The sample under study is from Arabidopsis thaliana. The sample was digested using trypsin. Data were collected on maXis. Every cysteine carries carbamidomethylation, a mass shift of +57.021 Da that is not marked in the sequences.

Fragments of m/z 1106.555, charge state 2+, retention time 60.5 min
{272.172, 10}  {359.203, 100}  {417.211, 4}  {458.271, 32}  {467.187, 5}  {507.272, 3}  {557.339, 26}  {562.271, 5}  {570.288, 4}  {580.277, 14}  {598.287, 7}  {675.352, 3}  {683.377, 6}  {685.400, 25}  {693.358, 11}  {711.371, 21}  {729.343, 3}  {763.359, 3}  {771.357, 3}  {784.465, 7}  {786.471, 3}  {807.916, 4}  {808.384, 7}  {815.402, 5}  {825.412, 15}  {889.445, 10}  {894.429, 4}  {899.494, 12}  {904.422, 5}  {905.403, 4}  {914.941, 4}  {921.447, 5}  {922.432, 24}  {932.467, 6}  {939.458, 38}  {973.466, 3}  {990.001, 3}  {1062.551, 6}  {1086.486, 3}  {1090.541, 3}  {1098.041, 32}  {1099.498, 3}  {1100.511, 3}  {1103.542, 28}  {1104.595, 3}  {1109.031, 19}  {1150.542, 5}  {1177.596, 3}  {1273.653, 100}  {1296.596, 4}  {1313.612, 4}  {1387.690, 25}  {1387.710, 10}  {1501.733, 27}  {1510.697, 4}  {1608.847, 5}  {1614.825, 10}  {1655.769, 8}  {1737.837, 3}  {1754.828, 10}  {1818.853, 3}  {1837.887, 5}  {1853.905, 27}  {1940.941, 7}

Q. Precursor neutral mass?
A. Using (m/z − 1.00728) × 2, the mass is 2211.095 Da.

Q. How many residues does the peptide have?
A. It has 19 residues.

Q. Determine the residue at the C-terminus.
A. The residue is arginine (R).

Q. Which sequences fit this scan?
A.
1) SFLSYLNNPNYDVQVVSPR	99%

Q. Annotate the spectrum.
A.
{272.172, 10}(y2)  {359.203, 100}(y3)  {417.211, 4}(b4-H2O)  {458.271, 32}(y4)  {467.187, 5}(unknown)  {507.272, 3}(unknown)  {557.339, 26}(y5)  {562.271, 5}(unknown)  {570.288, 4}(a5)  {580.277, 14}(b5-H2O)  {598.287, 7}(b5)  {675.352, 3}(unknown)  {683.377, 6}(a6)  {685.400, 25}(y6)  {693.358, 11}(b6-H2O)  {711.371, 21}(b6)  {729.343, 3}(unknown)  {763.359, 3}(unknown)  {771.357, 3}(unknown)  {784.465, 7}(y7)  {786.471, 3}(unknown)  {807.916, 4}(y14++)  {808.384, 7}(b7-NH3)  {815.402, 5}(unknown)  {825.412, 15}(b7)  {889.445, 10}(y15++)  {894.429, 4}(unknown)  {899.494, 12}(y8)  {904.422, 5}(unknown)  {905.403, 4}(unknown)  {914.941, 4}(unknown)  {921.447, 5}(b8-H2O)  {922.432, 24}(b8-NH3)  {932.467, 6}(unknown)  {939.458, 38}(b8)  {973.466, 3}(unknown)  {990.001, 3}(unknown)  {1062.551, 6}(y9)  {1086.486, 3}(unknown)  {1090.541, 3}(unknown)  {1098.041, 32}(p-NH3++)  {1099.498, 3}(unknown)  {1100.511, 3}(unknown)  {1103.542, 28}(unknown)  {1104.595, 3}(unknown)  {1109.031, 19}(unknown)  {1150.542, 5}(b10)  {1177.596, 3}(unknown)  {1273.653, 100}(y11)  {1296.596, 4}(b11-NH3)  {1313.612, 4}(b11)  {1387.690, 25}(y12)  {1387.710, 10}(unknown)  {1501.733, 27}(y13)  {1510.697, 4}(b13-NH3)  {1608.847, 5}(unknown)  {1614.825, 10}(y14)  {1655.769, 8}(b14)  {1737.837, 3}(unknown)  {1754.828, 10}(b15)  {1818.853, 3}(unknown)  {1837.887, 5}(unknown)  {1853.905, 27}(b16)  {1940.941, 7}(b17)

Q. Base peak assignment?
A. The peak at m/z 1273.653 is y11: the last 11 residues (PNYDVQVVSPR), charge 1+.